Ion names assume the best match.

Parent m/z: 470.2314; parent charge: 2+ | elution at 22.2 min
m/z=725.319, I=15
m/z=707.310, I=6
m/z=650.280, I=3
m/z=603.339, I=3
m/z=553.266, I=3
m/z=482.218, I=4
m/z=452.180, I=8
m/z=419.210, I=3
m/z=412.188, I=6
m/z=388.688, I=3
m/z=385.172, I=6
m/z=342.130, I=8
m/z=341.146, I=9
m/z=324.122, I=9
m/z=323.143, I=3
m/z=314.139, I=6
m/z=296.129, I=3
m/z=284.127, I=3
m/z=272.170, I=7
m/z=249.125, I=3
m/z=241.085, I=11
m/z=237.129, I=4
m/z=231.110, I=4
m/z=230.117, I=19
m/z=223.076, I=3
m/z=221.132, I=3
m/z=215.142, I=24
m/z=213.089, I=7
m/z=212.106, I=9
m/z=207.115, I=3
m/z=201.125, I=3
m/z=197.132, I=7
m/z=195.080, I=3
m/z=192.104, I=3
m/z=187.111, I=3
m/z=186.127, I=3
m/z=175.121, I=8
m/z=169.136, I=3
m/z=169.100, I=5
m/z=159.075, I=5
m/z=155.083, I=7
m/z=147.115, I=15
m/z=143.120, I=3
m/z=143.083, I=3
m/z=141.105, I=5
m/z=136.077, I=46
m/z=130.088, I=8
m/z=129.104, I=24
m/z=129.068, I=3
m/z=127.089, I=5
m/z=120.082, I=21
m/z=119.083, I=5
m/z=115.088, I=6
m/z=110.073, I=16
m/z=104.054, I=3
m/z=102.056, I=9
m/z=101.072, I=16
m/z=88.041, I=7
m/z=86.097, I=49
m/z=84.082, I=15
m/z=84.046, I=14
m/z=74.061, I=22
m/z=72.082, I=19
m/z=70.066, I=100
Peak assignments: 70.066 = immonium P; 72.082 = immonium V; 74.061 = immonium T; 88.041 = immonium D; 141.105 = a2+; 169.100 = b2+; 197.132 = y2-H2O+; 215.142 = y2+; 284.127 = int DPA; 296.129 = int PTD-H2O; 314.139 = int PTD; 385.172 = b4+; 482.218 = b5+; 553.266 = b6+; 650.280 = b7-H2O+; 707.310 = b8-H2O+; 725.319 = b8+
Sequence: APTDPADGPV
Confidence: moderate, 65%
Also possible: something unlisted [very weak, 35%]

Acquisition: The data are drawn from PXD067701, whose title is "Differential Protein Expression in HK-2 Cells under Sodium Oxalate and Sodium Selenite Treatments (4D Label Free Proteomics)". The sample derives from Homo sapiens. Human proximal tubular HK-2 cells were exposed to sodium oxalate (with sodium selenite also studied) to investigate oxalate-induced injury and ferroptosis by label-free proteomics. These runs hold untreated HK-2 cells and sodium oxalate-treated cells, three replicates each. Recorded for this sample: strain: HK-2; material: cells. Proteins were proteolysed with trypsin. Precursors were fragmented using HCD; instrument: Q Exactive.